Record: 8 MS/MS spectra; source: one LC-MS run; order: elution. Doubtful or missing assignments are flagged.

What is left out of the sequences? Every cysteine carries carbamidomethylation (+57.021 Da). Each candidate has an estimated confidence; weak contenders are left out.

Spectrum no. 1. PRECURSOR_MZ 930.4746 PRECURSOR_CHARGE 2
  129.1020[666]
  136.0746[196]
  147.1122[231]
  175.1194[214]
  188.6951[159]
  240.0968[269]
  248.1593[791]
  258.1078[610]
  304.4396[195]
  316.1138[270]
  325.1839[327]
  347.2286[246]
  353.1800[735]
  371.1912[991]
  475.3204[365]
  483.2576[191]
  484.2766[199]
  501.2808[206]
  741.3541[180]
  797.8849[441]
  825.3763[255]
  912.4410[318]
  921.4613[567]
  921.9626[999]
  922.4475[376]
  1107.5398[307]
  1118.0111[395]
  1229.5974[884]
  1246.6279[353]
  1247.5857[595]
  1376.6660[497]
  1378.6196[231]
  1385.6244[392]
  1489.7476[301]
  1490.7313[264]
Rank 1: EQLIFPEIDYDKVTK plus a sodium ion in place of a proton (+21.982 Da), site not determined
Conf.: 0.90
Other candidates: none found
Organism: Bacillus atrophaeus
Interpreted peaks:
  129.1020[666] y1-H2O+
  136.0746[196] Y immonium
  147.1122[231] y1+
  175.1194[214] n/a
  188.6951[159] n/a
  240.0968[269] b2-H2O+
  248.1593[791] y2+
  258.1078[610] b2+
  304.4396[195] n/a
  316.1138[270] n/a
  325.1839[327] n/a
  347.2286[246] y3+
  353.1800[735] b3-H2O+
  371.1912[991] b3+
  475.3204[365] y4+
  483.2576[191] n/a
  484.2766[199] b4+
  501.2808[206] n/a
  741.3541[180] n/a
  797.8849[441] b13-H2O++
  825.3763[255] n/a
  912.4410[318] n/a
  921.4613[567] prec-H2O++
  921.9626[999] prec-NH3++
  922.4475[376] n/a
  1107.5398[307] b9+
  1118.0111[395] n/a
  1229.5974[884] y10+
  1246.6279[353] n/a
  1247.5857[595] n/a
  1376.6660[497] y11+
  1378.6196[231] n/a
  1385.6244[392] b11+
  1489.7476[301] y12+
  1490.7313[264] n/a

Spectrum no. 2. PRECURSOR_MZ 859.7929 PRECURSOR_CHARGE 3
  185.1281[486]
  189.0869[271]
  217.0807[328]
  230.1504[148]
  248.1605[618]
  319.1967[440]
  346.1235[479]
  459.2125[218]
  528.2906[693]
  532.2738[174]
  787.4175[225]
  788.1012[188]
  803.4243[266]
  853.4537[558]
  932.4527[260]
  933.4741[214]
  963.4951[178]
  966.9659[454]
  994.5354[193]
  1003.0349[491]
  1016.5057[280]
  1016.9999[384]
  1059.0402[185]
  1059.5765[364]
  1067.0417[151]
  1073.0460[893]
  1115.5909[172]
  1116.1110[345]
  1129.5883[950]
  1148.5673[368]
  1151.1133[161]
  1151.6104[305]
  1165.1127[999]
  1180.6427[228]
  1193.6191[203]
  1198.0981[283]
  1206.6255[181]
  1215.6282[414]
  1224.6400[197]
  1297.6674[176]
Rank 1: SEELIGEVLREYNREDVIIATK selected as M+1
Conf.: 0.90
Other candidates: none found
Organism: Bacillus atrophaeus
Interpreted peaks:
  185.1281[486] int(IA)
  189.0869[271] a2+
  217.0807[328] b2+
  230.1504[148] y2-H2O+
  248.1605[618] y2+
  319.1967[440] y3+
  346.1235[479] b3+
  459.2125[218] b4+
  528.2906[693] n/a
  532.2738[174] n/a
  787.4175[225] n/a
  788.1012[188] n/a
  803.4243[266] n/a
  853.4537[558] prec-H2O+++
  932.4527[260] n/a
  933.4741[214] n/a
  963.4951[178] n/a
  966.9659[454] b16++
  994.5354[193] y17-NH3++
  1003.0349[491] y17++
  1016.5057[280] b17++
  1016.9999[384] b17++ isotope
  1059.0402[185] n/a
  1059.5765[364] y18++
  1067.0417[151] n/a
  1073.0460[893] b18++
  1115.5909[172] n/a
  1116.1110[345] y19++
  1129.5883[950] b19++
  1148.5673[368] n/a
  1151.1133[161] n/a
  1151.6104[305] n/a
  1165.1127[999] b20++
  1180.6427[228] y20++
  1193.6191[203] n/a
  1198.0981[283] n/a
  1206.6255[181] b21-H2O++
  1215.6282[414] b21++
  1224.6400[197] n/a
  1297.6674[176] n/a

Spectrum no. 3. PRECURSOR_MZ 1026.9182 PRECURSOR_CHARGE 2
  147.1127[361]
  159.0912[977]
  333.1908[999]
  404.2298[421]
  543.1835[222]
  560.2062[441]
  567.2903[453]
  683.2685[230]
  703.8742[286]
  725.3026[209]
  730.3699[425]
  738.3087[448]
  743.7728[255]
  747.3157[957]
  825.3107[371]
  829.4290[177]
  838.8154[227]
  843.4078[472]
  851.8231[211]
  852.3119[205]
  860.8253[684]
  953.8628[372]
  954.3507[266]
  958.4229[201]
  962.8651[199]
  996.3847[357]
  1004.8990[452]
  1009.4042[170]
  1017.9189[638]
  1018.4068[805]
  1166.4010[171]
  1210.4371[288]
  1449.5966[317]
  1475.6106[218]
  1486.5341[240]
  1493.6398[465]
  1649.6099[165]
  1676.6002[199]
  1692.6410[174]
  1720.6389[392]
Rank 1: WSNGDPVTAEDFEYAWK with a calcium ion in place of two protons (+37.947 Da) (unlocalised)
Conf.: 0.40
Other candidates: none found
Interpreted peaks:
  147.1127[361] y1+
  159.0912[977] W immonium
  333.1908[999] y2+
  404.2298[421] y3+
  543.1835[222] b5-NH3+
  560.2062[441] b5+
  567.2903[453] y4+
  683.2685[230] n/a
  703.8742[286] n/a
  725.3026[209] n/a
  730.3699[425] n/a
  738.3087[448] b7-H2O+
  743.7728[255] n/a
  747.3157[957] y12++
  825.3107[371] n/a
  829.4290[177] n/a
  838.8154[227] n/a
  843.4078[472] y6+
  851.8231[211] n/a
  852.3119[205] n/a
  860.8253[684] n/a
  953.8628[372] n/a
  954.3507[266] n/a
  958.4229[201] n/a
  962.8651[199] n/a
  996.3847[357] y7+
  1004.8990[452] n/a
  1009.4042[170] n/a
  1017.9189[638] prec-H2O++
  1018.4068[805] prec-NH3++
  1166.4010[171] n/a
  1210.4371[288] b11+
  1449.5966[317] n/a
  1475.6106[218] y12-H2O+
  1486.5341[240] b13+
  1493.6398[465] y12+
  1649.6099[165] b14+
  1676.6002[199] n/a
  1692.6410[174] a15+
  1720.6389[392] b15+

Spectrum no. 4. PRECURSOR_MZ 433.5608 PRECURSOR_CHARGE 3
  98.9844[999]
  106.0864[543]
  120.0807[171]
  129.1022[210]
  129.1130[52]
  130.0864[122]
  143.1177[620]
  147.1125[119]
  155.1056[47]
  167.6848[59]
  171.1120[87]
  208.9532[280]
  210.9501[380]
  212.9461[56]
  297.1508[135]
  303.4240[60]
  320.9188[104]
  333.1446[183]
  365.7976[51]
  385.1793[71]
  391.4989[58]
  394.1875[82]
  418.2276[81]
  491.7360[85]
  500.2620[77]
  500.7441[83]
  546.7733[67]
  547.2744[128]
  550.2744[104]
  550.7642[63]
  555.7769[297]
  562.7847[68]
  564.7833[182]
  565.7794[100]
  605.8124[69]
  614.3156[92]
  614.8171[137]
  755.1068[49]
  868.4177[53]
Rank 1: AVEIVDFVQLK + a calcium ion in place of two protons (+37.947 Da) (site open)
Conf.: 0.90
Other candidates: none found
Organism: Bacillus atrophaeus
Interpreted peaks:
  98.9844[999] n/a
  106.0864[543] n/a
  120.0807[171] F immonium
  129.1022[210] y1-H2O+
  129.1130[52] n/a
  130.0864[122] y1-NH3+
  143.1177[620] a2+
  147.1125[119] y1+
  155.1056[47] n/a
  167.6848[59] n/a
  171.1120[87] b2+
  208.9532[280] n/a
  210.9501[380] n/a
  212.9461[56] n/a
  297.1508[135] n/a
  303.4240[60] n/a
  320.9188[104] n/a
  333.1446[183] n/a
  365.7976[51] n/a
  385.1793[71] y6-H2O++
  391.4989[58] n/a
  394.1875[82] y6++
  418.2276[81] n/a
  491.7360[85] n/a
  500.2620[77] y8++
  500.7441[83] n/a
  546.7733[67] n/a
  547.2744[128] n/a
  550.2744[104] n/a
  550.7642[63] n/a
  555.7769[297] y9-H2O++
  562.7847[68] n/a
  564.7833[182] y9++
  565.7794[100] n/a
  605.8124[69] n/a
  614.3156[92] y10++
  614.8171[137] y10++ isotope
  755.1068[49] n/a
  868.4177[53] y7-H2O+

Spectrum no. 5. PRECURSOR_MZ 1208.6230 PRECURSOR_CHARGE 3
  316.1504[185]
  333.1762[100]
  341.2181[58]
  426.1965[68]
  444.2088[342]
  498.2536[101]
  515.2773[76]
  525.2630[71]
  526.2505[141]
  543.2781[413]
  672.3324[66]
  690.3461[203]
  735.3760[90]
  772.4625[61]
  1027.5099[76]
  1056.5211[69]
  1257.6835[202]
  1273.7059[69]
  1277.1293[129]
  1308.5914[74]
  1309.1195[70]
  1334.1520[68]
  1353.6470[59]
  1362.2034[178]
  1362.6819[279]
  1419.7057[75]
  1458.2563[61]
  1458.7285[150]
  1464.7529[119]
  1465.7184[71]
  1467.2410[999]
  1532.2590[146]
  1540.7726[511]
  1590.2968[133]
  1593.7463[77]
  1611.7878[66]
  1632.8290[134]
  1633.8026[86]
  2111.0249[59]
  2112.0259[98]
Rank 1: SDLQVFPIGLGTNAVGGHNLYPDLNEEAGKELVR selected as M+1
Conf.: 0.90
Other candidates: none found
Organism: Bacillus atrophaeus
Interpreted peaks:
  316.1504[185] b3+
  333.1762[100] n/a
  341.2181[58] int(LQV)
  426.1965[68] b4-H2O+
  444.2088[342] b4+
  498.2536[101] n/a
  515.2773[76] a5+
  525.2630[71] b5-H2O+
  526.2505[141] b5-NH3+
  543.2781[413] b5+
  672.3324[66] b6-H2O+
  690.3461[203] b6+
  735.3760[90] y13++
  772.4625[61] y7+
  1027.5099[76] y18++
  1056.5211[69] n/a
  1257.6835[202] y11+
  1273.7059[69] n/a
  1277.1293[129] y24++
  1308.5914[74] n/a
  1309.1195[70] n/a
  1334.1520[68] n/a
  1353.6470[59] y26-NH3++
  1362.2034[178] y26++
  1362.6819[279] n/a
  1419.7057[75] n/a
  1458.2563[61] y28-H2O++
  1458.7285[150] y28-NH3++
  1464.7529[119] n/a
  1465.7184[71] n/a
  1467.2410[999] y28++
  1532.2590[146] y29-NH3++
  1540.7726[511] y29++
  1590.2968[133] y30++
  1593.7463[77] n/a
  1611.7878[66] n/a
  1632.8290[134] y14+
  1633.8026[86] n/a
  2111.0249[59] y19+
  2112.0259[98] y19+ isotope

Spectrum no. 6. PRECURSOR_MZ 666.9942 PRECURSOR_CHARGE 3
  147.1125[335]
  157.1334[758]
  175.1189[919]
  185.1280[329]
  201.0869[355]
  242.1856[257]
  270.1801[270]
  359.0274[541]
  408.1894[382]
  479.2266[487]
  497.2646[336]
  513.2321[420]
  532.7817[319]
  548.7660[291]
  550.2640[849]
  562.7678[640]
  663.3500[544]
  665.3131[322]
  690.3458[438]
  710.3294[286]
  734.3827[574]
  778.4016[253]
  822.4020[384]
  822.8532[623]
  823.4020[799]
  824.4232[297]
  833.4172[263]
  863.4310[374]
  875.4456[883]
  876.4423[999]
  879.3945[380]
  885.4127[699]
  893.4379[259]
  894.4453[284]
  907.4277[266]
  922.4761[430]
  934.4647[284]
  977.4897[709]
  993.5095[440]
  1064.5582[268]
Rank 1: LKLPAGEYDVPLMIMDR with a calcium ion in place of two protons (+37.947 Da); the site is not settled
Conf.: 0.40
Other candidates: none found
Interpreted peaks:
  147.1125[335] n/a
  157.1334[758] n/a
  175.1189[919] y1+
  185.1280[329] n/a
  201.0869[355] n/a
  242.1856[257] b2+
  270.1801[270] n/a
  359.0274[541] n/a
  408.1894[382] n/a
  479.2266[487] n/a
  497.2646[336] n/a
  513.2321[420] b9++
  532.7817[319] n/a
  548.7660[291] n/a
  550.2640[849] n/a
  562.7678[640] b10++
  663.3500[544] n/a
  665.3131[322] y5+
  690.3458[438] n/a
  710.3294[286] n/a
  734.3827[574] n/a
  778.4016[253] y6+
  822.4020[384] n/a
  822.8532[623] y14++
  823.4020[799] n/a
  824.4232[297] n/a
  833.4172[263] n/a
  863.4310[374] n/a
  875.4456[883] y7+
  876.4423[999] n/a
  879.3945[380] y15++
  885.4127[699] n/a
  893.4379[259] n/a
  894.4453[284] n/a
  907.4277[266] n/a
  922.4761[430] n/a
  934.4647[284] n/a
  977.4897[709] n/a
  993.5095[440] n/a
  1064.5582[268] n/a

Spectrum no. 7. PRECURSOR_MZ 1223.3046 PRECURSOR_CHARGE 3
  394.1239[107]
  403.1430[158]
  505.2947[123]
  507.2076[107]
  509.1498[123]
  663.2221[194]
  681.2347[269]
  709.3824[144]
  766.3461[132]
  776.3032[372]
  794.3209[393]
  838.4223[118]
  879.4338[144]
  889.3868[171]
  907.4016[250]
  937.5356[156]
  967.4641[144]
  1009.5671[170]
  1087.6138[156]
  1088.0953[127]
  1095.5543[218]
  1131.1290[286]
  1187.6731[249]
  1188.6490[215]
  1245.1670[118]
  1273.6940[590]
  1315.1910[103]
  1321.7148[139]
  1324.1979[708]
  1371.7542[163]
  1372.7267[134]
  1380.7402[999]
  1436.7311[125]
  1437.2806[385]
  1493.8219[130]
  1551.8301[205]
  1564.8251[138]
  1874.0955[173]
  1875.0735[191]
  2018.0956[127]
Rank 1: TADDYDLILTGDLSGVGSPIVKDLLKEEGFSLGTK selected as M+1
Conf.: 0.99
Other candidates: none found
Organism: Bacillus atrophaeus
Interpreted peaks:
  394.1239[107] int(DDY)
  403.1430[158] b4+
  505.2947[123] y5+
  507.2076[107] int(DYDL)
  509.1498[123] int(DDYD)
  663.2221[194] b6-H2O+
  681.2347[269] b6+
  709.3824[144] y7+
  766.3461[132] n/a
  776.3032[372] b7-H2O+
  794.3209[393] b7+
  838.4223[118] y8+
  879.4338[144] n/a
  889.3868[171] b8-H2O+
  907.4016[250] b8+
  937.5356[156] y17++
  967.4641[144] y9+
  1009.5671[170] y19++
  1087.6138[156] y21++
  1088.0953[127] n/a
  1095.5543[218] y10+
  1131.1290[286] y22++
  1187.6731[249] y23++
  1188.6490[215] n/a
  1245.1670[118] y24++
  1273.6940[590] y25++
  1315.1910[103] y26-H2O++
  1321.7148[139] y12+
  1324.1979[708] y26++
  1371.7542[163] y27-H2O++
  1372.7267[134] n/a
  1380.7402[999] y27++
  1436.7311[125] y13+
  1437.2806[385] y28++
  1493.8219[130] y29++
  1551.8301[205] n/a
  1564.8251[138] y14+
  1874.0955[173] y17+
  1875.0735[191] n/a
  2018.0956[127] y19+

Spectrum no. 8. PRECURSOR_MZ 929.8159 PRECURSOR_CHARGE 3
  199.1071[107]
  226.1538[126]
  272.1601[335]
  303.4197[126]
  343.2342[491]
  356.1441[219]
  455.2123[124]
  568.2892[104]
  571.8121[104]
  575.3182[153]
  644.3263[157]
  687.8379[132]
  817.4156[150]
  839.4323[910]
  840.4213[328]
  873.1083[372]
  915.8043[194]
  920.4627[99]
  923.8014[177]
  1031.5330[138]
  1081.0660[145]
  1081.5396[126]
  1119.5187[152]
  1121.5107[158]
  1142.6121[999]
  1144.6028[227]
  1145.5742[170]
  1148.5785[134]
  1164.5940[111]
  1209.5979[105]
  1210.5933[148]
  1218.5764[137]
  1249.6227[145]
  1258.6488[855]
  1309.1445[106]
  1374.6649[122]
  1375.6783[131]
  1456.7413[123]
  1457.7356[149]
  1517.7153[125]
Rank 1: GLTPEEVLEEVLGEKPDILETMPVK + a sodium ion in place of a proton (+21.982 Da) (site open)
Conf.: 0.40
Other candidates: none found
Interpreted peaks:
  199.1071[107] int(TP)
  226.1538[126] int(KP)
  272.1601[335] b3+
  303.4197[126] n/a
  343.2342[491] y3+
  356.1441[219] int(PEE)
  455.2123[124] int(PEEV)
  568.2892[104] n/a
  571.8121[104] y10++
  575.3182[153] y5+
  644.3263[157] n/a
  687.8379[132] n/a
  817.4156[150] n/a
  839.4323[910] b8+
  840.4213[328] n/a
  873.1083[372] y23+++
  915.8043[194] n/a
  920.4627[99] b17-H2O++
  923.8014[177] prec-H2O+++
  1031.5330[138] y18++
  1081.0660[145] y19++
  1081.5396[126] n/a
  1119.5187[152] b10+
  1121.5107[158] n/a
  1142.6121[999] y10+
  1144.6028[227] n/a
  1145.5742[170] y20++
  1148.5785[134] b21-H2O++
  1164.5940[111] n/a
  1209.5979[105] n/a
  1210.5933[148] n/a
  1218.5764[137] b11+
  1249.6227[145] y22-H2O++
  1258.6488[855] y22++
  1309.1445[106] y23++
  1374.6649[122] n/a
  1375.6783[131] n/a
  1456.7413[123] y13+
  1457.7356[149] y13+ isotope
  1517.7153[125] b14+

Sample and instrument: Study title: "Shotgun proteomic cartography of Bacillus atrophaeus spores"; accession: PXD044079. The sample derives from Bacillus atrophaeus ATCC 9372. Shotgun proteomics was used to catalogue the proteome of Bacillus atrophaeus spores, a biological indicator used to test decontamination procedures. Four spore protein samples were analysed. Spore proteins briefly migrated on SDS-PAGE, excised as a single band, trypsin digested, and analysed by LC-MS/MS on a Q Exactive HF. Recorded for this sample: strain: ATCC 9372; material: spores; extract: SDS-PAGE single band, trypsin digest. Proteolysis: trypsin. Instrument = Q Exactive HF.